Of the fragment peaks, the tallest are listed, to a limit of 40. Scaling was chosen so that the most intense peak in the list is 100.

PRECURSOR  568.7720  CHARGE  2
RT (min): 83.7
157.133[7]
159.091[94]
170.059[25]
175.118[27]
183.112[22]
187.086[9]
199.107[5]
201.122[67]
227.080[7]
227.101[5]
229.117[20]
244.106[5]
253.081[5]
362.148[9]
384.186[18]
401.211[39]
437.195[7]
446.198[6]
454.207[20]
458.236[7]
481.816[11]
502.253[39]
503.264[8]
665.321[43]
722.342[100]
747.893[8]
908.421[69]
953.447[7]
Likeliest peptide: EVWGYTPER
Match probability: 99%
Other contenders: none found
Formula: C52H73N13O16
Precursor error: -0.3 ppm
Share of listed intensity explained: 81%
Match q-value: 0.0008
Annotation: 175.118 y1, 401.211 y3, 502.253 y4, 665.321 y5, 722.342 y6, 908.421 y7, 229.117 b2, 384.186 y3-NH3, 446.198 y7-NH3(2+), 454.207 b4-H2O, 201.122 a2, 199.107 int. TP, 227.101 int. PE, 244.106 int. WG, 159.091 imm W

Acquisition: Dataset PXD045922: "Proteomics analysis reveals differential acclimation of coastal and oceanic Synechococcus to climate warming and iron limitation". Conditions of this sample: organism: Synechococcus sp; material: cells; medium: Aquil synthetic seawater. Peptides were generated by digestion with trypsin. Spectrometer: Q Exactive.